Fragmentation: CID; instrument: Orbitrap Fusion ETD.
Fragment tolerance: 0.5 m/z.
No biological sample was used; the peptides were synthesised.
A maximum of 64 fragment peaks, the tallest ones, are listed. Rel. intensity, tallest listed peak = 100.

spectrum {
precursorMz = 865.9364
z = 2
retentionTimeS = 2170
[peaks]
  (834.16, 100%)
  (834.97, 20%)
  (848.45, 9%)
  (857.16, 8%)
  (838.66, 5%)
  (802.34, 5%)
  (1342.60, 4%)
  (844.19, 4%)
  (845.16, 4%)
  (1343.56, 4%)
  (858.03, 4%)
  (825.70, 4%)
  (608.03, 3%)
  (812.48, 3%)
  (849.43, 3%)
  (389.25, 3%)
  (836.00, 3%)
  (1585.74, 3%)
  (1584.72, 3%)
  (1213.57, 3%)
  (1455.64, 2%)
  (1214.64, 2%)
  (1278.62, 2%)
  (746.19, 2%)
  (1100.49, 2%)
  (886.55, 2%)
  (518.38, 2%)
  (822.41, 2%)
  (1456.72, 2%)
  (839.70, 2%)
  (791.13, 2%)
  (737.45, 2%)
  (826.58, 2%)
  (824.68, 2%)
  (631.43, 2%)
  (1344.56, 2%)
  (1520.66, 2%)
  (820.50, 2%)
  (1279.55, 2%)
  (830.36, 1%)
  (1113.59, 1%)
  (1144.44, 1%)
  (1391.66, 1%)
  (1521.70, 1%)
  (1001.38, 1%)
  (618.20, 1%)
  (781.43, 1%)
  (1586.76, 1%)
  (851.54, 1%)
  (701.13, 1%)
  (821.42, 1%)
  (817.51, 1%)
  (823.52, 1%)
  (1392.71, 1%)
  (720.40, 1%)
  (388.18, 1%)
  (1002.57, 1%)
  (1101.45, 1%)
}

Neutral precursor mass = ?
1729.858 Da, found by subtracting 1.00728 from the m/z and multiplying the difference by 2.

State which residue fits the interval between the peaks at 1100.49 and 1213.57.
gap=113.08; residue=leucine or isoleucine (L/I); residue mass=113.08

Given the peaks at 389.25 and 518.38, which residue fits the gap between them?
Here the gap is 129.13, a match for glutamate (E) with its residue mass of 129.04.

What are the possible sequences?
[Gln->pyro-Glu]-QEM[Oxidation]ETQVRVLELEK (99%)

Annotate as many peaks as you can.
389.25	y3
518.38	y4
608.03	y10 2+
746.19	b6
857.16	parent-H2O 2+
886.55	y7
1001.38	b8
1002.57	b8 M+1
1100.49	b9
1101.45	b9 M+1
1213.57	b10
1342.60	b11
1343.56	b11 M+1
1455.64	b12
1456.72	b12 M+1
1584.72	b13
1585.74	b13 M+1

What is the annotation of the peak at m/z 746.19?
The ion at m/z 746.19 is b6, corresponding to the first 6 residues (QEMETQ), charge 1+.